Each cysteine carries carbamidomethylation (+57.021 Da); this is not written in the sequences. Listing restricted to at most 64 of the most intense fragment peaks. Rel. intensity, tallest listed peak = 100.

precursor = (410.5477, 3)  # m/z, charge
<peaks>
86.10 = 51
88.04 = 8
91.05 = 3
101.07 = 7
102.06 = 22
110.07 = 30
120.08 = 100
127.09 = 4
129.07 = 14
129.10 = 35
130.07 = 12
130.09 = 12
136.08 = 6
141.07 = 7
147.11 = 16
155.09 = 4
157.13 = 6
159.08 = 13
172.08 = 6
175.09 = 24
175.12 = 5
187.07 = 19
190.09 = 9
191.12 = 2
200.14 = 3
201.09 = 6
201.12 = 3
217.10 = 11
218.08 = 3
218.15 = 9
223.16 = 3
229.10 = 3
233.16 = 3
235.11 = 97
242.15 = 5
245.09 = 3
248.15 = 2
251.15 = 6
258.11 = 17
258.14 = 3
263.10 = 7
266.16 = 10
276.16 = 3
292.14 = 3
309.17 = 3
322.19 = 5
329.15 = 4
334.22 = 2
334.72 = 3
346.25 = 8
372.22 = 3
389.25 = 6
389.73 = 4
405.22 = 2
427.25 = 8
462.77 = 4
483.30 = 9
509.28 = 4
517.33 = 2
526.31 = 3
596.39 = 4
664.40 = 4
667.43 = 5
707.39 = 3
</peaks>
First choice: unknown
Neutral mass: 1228.621 Da

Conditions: Proteins were proteolysed with trypsin. Fragmented by HCD.